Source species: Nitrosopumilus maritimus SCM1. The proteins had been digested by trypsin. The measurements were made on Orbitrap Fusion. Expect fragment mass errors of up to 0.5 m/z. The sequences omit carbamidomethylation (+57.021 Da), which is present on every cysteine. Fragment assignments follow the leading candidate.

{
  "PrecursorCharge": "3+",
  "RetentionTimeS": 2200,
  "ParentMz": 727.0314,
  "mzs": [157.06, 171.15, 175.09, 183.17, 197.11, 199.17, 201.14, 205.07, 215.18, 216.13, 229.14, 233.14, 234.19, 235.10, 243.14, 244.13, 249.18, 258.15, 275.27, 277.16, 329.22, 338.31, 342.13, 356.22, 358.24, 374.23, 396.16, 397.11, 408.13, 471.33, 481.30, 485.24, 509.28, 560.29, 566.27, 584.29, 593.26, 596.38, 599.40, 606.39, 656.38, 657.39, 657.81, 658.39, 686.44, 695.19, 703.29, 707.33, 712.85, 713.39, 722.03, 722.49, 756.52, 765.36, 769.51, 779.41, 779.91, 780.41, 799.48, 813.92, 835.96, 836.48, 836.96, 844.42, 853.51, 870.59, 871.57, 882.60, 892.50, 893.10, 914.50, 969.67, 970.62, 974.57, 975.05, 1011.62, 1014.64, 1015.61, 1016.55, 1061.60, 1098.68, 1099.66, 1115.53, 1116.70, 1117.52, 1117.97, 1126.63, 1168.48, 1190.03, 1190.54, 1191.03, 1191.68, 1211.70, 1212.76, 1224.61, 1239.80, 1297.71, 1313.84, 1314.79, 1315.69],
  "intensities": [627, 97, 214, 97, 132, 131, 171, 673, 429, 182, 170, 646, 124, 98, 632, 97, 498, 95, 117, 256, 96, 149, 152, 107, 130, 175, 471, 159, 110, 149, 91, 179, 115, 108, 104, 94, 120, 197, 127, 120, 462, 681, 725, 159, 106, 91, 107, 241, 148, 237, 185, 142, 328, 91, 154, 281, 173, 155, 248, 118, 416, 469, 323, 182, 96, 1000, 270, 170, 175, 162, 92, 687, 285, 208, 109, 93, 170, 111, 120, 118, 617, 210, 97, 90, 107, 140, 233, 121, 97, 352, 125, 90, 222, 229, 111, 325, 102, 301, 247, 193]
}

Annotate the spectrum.
275.27 y2
374.23 y3
560.29 y5
707.33 y6
844.42 y7
1014.64 y9
1115.53 y10
1313.84 y12
657.81 y12++
722.03 y13++
779.41 y14++
835.96 y15++
892.50 y16++
233.14 b2
396.16 b3
509.28 b4
258.15 y2-NH3
356.22 y3-H2O
471.33 y4-H2O
215.18 b2-H2O
205.07 a2
397.11 b3 13C
1015.61 y9 13C
1314.79 y12 13C

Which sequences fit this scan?
TMYILDEPTTGLHFADVQK
Probability correct: 99%

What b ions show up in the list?
b2, b3 and b4.

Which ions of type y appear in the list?
y2, y3, y5, y6, y7, y9, y10, y12, y13, y14, y15 and y16.

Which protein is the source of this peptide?
UvrABC system protein A (uvrA, A9A4M2), residues 849 to 867.